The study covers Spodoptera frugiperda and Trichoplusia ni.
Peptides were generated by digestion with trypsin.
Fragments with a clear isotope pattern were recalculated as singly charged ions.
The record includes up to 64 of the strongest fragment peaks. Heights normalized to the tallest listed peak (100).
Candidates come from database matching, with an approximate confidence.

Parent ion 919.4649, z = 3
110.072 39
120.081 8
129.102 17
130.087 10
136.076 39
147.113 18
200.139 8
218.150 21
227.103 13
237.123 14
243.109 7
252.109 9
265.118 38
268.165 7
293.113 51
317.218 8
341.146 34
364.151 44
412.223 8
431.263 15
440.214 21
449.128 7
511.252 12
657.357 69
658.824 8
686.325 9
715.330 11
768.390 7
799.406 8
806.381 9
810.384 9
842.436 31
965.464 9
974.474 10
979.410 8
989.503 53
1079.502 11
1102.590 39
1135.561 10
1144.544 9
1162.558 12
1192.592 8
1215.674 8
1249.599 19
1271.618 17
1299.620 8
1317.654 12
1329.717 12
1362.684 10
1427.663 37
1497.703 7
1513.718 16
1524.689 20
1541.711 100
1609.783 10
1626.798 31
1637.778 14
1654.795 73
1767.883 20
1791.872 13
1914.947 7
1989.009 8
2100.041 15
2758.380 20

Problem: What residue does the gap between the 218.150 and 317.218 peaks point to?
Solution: The spacing of 99.068 matches valine (V), whose residue mass is 99.068.

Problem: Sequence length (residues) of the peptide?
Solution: Peptide length = 24 residues.

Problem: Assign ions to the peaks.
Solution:
  147.113 y1 +K
  218.150 y2 +A
  317.218 y3 +V
  431.263 y4 +N
  657.357 y6 +PE
  842.436 y8 +GQ
  989.503 y9 +F
  1102.590 y10 +I
  1215.674 y11 +I
  1329.717 y12 +N
  293.113 b2 +YE
  364.151 b3 +A
  974.474 b8
  1162.558 b10 +TS
  1299.620 b11 +H
  1427.663 b12 +Q
  1541.711 b13 +N
  1654.795 b14 +I
  1767.883 b15 +I
  1914.947 b16 +F
  2100.041 b18 +GQ
  129.102 y1-H2O
  130.087 y1-NH3
  200.139 y2-H2O
  768.390 y7-NH3
  810.384 b7-NH3
  1144.544 b10-H2O
  1524.689 b13-NH3
  1637.778 b14-NH3
  265.118 a2
  1271.618 a11
  1513.718 a13
  1626.798 a14
  227.103 int. PE
  243.109 int. QN
  252.109 int. NH
  341.146 int. PEN
  440.214 int. PENV
  511.252 int. PENVA
  110.072 H immonium
  120.081 F immonium
  136.076 Y immonium

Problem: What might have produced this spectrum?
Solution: YEAVNHLFTSHQNIIFGQPENVAK [0.99]

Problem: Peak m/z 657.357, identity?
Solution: m/z 657.357 is y6: the last 6 residues (PENVAK), charge 1+.